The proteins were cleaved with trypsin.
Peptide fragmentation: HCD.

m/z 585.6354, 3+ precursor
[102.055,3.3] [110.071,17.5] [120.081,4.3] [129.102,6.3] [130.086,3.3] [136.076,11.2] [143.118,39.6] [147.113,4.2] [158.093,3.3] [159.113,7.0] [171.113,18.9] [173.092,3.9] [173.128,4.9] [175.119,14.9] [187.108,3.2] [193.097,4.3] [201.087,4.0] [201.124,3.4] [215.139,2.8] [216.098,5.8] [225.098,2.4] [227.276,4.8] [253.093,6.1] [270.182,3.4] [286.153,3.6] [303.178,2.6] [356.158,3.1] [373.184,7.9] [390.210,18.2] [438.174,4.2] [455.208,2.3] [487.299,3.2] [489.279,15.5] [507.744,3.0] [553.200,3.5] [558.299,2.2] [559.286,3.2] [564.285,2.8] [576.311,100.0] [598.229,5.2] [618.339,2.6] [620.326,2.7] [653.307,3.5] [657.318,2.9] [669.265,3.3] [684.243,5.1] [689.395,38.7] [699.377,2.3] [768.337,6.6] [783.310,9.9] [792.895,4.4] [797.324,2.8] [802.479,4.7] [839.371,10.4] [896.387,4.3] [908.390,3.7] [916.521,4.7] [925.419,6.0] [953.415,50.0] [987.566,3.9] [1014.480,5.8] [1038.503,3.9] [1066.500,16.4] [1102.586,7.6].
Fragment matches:
m/z 576.311: y5
m/z 953.415: b9
m/z 143.118: a2
m/z 689.395: y6
m/z 171.113: b2
m/z 390.210: y3
m/z 110.071: imm H
m/z 1066.500: b10
m/z 489.279: y4
m/z 175.119: y1
m/z 839.371: b8
m/z 373.184: y3-NH3
m/z 1102.586: y10
m/z 159.113: int(SV-CO)
m/z 768.337: b7
m/z 253.093: int(DH)
m/z 925.419: a9
m/z 216.098: int(SQ)
m/z 173.128: int(IS-CO)
m/z 916.521: y8
m/z 802.479: y7
m/z 792.895: y14^2
m/z 438.174: int(HDAN)
m/z 1038.503: a10
m/z 987.566: y9
m/z 286.153: y2-NH3
m/z 653.307: b6
m/z 201.124: int(IS)
m/z 270.182: b3
m/z 158.093: y1-NH3
m/z 559.286: y5-NH3
m/z 187.108: int(SV)
m/z 620.326: y11^2
m/z 303.178: y2
m/z 225.098: int(DH-CO)
m/z 558.299: y5-H2O
Best match: AVVMDHDANIISVSQR, probability 99%
Formula: C73H123N23O25S
Calculated monoisotopic mass: 1753.8781 Da
Mass error: +3.6 ppm
Observed mass: 1753.884 Da
Order not fixed by the main ion series: A1-V2, M4-D5